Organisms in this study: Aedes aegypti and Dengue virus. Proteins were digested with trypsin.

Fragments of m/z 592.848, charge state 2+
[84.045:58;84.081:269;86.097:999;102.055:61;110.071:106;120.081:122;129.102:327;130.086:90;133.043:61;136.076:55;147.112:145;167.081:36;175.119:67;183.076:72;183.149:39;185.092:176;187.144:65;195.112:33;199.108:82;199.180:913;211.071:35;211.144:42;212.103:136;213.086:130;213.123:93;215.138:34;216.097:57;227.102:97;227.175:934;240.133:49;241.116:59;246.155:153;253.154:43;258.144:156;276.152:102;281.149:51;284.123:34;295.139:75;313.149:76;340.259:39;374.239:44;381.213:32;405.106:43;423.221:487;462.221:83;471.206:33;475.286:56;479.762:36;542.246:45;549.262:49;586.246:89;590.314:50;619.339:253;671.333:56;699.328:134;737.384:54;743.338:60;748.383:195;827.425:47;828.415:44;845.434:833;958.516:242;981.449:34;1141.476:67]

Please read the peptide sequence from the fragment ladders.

The precursor at m/z 592.848, charge 2+, has a neutral mass of 1183.681 Da.

y ladder from the C-terminus, baseline water + proton = 19.018:
y1 147.112: +128.094 = K
y3 374.239: +227.127 = a gap, perhaps A + R, or L/I + N, or Q + V
y4 475.286: +101.047 = T
y6 619.339: +144.053 = a gap, perhaps G + S
y7 748.383: +129.044 = E
y8 845.434: +97.051 = P
y9 958.516: +113.082 = L/I
Interval from the last y ion to the full peptide (MH+): 226.17 = tentatively L/I + L/I

b series, N-terminal end first, starting from the mass of a proton (1.007):
b2 227.175: +226.168 = tentatively L/I + L/I
b3 340.259: +113.084 = L/I

What the steps support is <gap 226.168>LPE<gap 144.053>T<gap 227.127>K; they leave the rest open. I and L are not distinguished.

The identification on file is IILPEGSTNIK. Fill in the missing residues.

The gap of 226.168 is II, calculated 226.168.
The gap of 144.053 is GS, calculated 144.053.
The gap of 227.127 is NI, calculated 227.127.
Total: 1183.681 Da calculated, 1183.681 Da from the precursor.

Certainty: 99%
Annotation:
- imm(L/I), 86.097
- b(2), 227.175
- a(2), 199.180
- y(8), 845.434
- y(8)++, 423.221
- y(1)-H2O, 129.102
- imm(K-NH3), 84.081
- y(6), 619.339
- y(9), 958.516
- y(7), 748.383
- y(1), 147.112
- int PE, 227.102
- y(1)-NH3, 130.086
- int PEGSTN, 586.246
- int PE-CO, 199.108
- imm(E), 102.055
- imm(E-H2O), 84.045
- int TN, 216.097
- y(4), 475.286
- y(8)-H2O, 827.425
- y(8)-NH3, 828.415
- y(3), 374.239
- int LP, 211.144
- b(3), 340.259
- int LP-CO, 183.149
- y(9)++, 479.762
- int PEG, 284.123